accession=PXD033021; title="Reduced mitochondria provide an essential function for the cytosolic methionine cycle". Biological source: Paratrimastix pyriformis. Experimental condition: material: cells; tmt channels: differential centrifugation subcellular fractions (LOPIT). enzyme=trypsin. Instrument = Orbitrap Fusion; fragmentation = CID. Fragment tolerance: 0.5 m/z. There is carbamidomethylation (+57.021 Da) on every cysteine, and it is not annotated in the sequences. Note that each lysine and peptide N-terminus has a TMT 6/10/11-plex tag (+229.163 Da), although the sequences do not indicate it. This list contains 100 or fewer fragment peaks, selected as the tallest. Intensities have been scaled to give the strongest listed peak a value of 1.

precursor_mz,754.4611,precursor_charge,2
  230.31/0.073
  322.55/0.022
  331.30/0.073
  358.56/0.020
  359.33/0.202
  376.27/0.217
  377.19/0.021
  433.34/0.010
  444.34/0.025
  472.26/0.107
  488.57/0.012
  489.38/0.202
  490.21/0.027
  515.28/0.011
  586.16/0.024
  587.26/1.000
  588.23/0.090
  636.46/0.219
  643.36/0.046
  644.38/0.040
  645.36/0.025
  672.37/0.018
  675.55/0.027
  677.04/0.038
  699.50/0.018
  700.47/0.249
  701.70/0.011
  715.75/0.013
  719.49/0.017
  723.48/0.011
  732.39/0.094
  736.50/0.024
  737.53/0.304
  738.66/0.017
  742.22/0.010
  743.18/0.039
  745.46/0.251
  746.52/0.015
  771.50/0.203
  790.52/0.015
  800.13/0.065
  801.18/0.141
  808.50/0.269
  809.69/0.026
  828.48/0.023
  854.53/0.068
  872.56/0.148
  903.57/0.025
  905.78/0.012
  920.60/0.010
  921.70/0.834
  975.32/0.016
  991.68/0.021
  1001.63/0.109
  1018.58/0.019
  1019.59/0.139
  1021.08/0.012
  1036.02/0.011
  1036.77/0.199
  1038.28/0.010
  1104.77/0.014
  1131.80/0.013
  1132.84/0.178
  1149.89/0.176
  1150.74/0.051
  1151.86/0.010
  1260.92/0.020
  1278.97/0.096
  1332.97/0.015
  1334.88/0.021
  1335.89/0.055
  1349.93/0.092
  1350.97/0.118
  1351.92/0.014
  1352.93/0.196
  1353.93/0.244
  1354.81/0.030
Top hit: ELDLATFLK
How sure: 0.99
PTMs: only the fixed ones
Formula: C65[13C]8H120N12[15N]2O19
Theoretical neutral mass: 1506.9063 Da
Matched intensity: 74%
Bonds covered: 8 of 8
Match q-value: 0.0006
Source protein: Hyaluronan/mRNA-binding protein domain-containing protein (PAPYR_10430, A0ABQ8U5Z8)
Position in protein: 139-147
Taxon: Paratrimastix pyriformis
Measured neutral mass: 1506.908 Da
Specificity: one end was not made by the enzyme
Peak labels: 376.27 -> y1 | 489.38 -> y2 | 636.46 -> y3 | 737.53 -> y4 | 808.50 -> y5 | 921.70 -> y6 | 1036.77 -> y7 | 1149.89 -> y8 | 359.33 -> b1 | 472.26 -> b2 | 587.26 -> b3 | 700.47 -> b4 | 771.50 -> b5 | 872.56 -> b6 | 1019.59 -> b7 | 1132.84 -> b8 | 903.57 -> y6-18 | 854.53 -> b6-18 | 1001.63 -> b7-18 | 331.30 -> a1 | 444.34 -> a2 | 991.68 -> a7 | 745.46 -> prec-18^2+ | 377.19 -> y1 isotope | 490.21 -> y2 isotope | 588.23 -> b3 isotope | 738.66 -> y4 isotope | 809.69 -> y5 isotope | 1150.74 -> y8 isotope